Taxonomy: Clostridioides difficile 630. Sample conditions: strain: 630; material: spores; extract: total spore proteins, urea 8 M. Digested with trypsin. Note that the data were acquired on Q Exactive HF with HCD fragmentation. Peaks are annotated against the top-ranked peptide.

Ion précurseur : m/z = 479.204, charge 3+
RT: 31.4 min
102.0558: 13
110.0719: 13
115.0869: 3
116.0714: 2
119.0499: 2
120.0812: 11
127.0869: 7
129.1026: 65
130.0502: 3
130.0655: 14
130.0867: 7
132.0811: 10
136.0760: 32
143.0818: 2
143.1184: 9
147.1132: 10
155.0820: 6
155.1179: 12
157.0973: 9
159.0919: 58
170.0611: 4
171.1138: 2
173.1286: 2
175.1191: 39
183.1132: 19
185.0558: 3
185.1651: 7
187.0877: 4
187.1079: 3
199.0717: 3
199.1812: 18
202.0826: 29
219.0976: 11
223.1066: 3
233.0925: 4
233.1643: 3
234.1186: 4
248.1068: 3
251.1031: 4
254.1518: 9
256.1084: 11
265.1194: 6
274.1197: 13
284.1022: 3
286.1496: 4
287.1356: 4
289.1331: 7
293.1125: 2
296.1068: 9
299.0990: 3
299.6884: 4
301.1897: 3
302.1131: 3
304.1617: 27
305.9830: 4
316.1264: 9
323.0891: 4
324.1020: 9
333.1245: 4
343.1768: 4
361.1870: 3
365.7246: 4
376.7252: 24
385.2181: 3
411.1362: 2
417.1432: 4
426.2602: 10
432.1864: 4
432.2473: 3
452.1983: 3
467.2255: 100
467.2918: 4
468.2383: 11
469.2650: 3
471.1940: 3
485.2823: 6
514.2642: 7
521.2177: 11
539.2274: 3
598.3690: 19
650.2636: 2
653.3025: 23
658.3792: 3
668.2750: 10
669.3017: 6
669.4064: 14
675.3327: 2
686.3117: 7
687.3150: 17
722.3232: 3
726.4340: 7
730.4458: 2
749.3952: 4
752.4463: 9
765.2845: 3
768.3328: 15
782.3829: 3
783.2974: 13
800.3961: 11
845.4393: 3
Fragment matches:
  175.1191 y1
  304.1617 y2
  467.2255 y3
  234.1186 y3(2+)
  653.3025 y4
  768.3328 y5
  289.1331 b2
  452.1983 b3
  539.2274 b4
  668.2750 b5
  783.2974 b6
  286.1496 y2-H2O
  287.1356 y2-NH3
  521.2177 b4-H2O
  650.2636 b5-H2O
  765.2845 b6-H2O
  411.1362 internal-C[Carbamidomethyl]YS
  102.0558 imm. E
  136.0760 imm. Y
  159.0919 imm. W
ID: KC[Carbamidomethyl]YSEDWYER
Probability: 99%
Modified residues: carbamidomethylation on C2
Molecular formula: C63H86N16O21S
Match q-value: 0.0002
From protein: Uncharacterized protein (CD630_15810, Q186D6)
Protein positions: 5-14
Species: Clostridioides difficile
Observed mass: 1434.590 Da